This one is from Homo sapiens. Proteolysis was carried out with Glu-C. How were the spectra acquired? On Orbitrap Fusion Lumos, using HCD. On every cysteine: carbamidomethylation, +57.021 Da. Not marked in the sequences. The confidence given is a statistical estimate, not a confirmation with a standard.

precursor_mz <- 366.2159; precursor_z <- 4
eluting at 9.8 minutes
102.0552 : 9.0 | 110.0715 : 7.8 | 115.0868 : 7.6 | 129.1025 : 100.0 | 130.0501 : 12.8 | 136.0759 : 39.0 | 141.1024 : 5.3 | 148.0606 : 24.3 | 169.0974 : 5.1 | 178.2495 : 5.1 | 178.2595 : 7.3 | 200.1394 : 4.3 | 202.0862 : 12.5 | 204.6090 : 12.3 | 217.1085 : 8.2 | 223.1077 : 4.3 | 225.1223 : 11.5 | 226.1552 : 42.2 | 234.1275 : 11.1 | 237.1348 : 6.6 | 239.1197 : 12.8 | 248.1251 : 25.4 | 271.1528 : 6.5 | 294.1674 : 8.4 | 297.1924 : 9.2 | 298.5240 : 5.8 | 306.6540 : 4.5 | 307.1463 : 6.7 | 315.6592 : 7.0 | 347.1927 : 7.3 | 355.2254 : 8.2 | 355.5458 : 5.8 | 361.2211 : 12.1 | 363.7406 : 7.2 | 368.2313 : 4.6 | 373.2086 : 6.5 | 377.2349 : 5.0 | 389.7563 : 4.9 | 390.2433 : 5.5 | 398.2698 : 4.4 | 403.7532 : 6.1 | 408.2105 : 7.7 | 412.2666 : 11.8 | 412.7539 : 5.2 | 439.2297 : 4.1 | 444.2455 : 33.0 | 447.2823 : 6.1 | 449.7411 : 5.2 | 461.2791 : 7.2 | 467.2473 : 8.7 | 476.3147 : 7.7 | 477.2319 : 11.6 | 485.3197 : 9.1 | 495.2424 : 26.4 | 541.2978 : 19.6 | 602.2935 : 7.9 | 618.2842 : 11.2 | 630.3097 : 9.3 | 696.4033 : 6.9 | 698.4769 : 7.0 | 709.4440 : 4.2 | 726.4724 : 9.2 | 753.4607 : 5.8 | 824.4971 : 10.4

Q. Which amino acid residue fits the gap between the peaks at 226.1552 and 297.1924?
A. Delta = 71.0372; match: alanine (A) (residue mass 71.0371).

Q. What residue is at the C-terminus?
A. The residue is glutamate (E).

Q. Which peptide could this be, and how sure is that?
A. PKAKKEAPAPPKAE (0.99)

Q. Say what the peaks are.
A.
y1+: 148.0606
y3+: 347.1927
y4+: 444.2455
y5+: 541.2978
y5++: 271.1528
b2+: 226.1552
b3+: 297.1924
b7+: 753.4607
b7++: 377.2349
b9++: 461.2791
y1-H2O+: 130.0501
b7-H2O++: 368.2313
imm. E: 102.0552

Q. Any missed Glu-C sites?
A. Total missed: 1 (after E6).

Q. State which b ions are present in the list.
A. b2, b3, b7 and b9.